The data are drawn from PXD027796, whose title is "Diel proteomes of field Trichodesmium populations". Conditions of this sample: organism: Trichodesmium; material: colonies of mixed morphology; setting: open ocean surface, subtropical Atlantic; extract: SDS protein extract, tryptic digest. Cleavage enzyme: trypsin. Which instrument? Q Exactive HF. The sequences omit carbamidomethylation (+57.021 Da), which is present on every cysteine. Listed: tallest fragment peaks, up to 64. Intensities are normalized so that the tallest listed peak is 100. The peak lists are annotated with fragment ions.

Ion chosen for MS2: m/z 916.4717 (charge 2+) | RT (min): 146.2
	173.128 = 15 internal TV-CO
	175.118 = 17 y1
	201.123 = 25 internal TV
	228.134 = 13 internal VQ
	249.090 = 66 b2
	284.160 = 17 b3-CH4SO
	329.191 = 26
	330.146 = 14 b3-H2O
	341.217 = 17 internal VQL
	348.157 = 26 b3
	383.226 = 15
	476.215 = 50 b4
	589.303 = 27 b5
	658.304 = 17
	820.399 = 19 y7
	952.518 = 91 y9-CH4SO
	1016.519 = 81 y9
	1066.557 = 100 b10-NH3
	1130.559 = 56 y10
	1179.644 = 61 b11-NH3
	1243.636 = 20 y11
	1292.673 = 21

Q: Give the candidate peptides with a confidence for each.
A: {"M[Oxidation]TVQLINPVAIEQGM[Oxidation]R": "firm, 99%"}

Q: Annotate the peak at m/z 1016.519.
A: m/z 1016.519, ion y9, the last 9 residues (PVAIEQGMR), charge 1+.

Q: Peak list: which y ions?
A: y1, y7, y9, y10 and y11.

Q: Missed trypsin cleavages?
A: No.

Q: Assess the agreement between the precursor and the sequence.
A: The error is -2.4 ppm relative to the theoretical m/z of 916.4739.